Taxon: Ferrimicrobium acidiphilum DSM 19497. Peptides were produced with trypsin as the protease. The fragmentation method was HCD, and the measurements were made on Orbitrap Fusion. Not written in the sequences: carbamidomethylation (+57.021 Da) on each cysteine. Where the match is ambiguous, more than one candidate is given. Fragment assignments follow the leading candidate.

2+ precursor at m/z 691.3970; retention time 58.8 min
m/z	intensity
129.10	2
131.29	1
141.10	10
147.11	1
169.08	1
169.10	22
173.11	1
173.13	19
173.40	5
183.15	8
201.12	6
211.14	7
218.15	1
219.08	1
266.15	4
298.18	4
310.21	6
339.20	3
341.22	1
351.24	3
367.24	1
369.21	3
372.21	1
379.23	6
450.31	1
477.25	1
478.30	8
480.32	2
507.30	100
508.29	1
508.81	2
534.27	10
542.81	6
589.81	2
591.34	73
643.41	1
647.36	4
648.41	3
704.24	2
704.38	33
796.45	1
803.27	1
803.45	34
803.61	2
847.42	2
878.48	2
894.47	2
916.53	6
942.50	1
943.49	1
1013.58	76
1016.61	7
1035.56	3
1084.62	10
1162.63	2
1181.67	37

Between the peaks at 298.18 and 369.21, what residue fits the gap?
The distance between the peaks is 71.03, which fits the residue mass of alanine (A), 71.04.

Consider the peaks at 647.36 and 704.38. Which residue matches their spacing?
Gap 57.02: glycine (G), residue mass 57.02.

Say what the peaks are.
y11(2+): 507.30
y11: 1013.58
y13(2+): 591.34
y13: 1181.67
y9: 803.45
y8: 704.38
int(PA): 169.10
a2: 173.13
y12: 1084.62
y6: 534.27
int(PA-28): 141.10
int(IP-28): 183.15
int(PAPIV): 478.30
int(IP): 211.14
y10: 916.53
int(IPAP): 379.23
y12(2+): 542.81
int(PIV): 310.21
b2: 201.12
b3: 298.18
y7: 647.36
int(PAP): 266.15
b4: 369.21
int(PIVGI): 480.32
y1-18: 129.10
y5: 477.25
int(PIVG): 367.24
y2: 218.15
a4: 341.22
y1: 147.11

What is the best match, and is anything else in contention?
{"SIPAPIVGIGGMAAK": 0.99}

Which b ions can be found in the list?
b2, b3 and b4.

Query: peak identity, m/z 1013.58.
The peak at m/z 1013.58 is assigned to y11, which represents the last 11 residues (PIVGIGGMAAK), charge 1+.

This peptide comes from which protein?
Peptidase A4 family protein (FEAC_14640, A0A0D8FUN8), residues 179 to 193.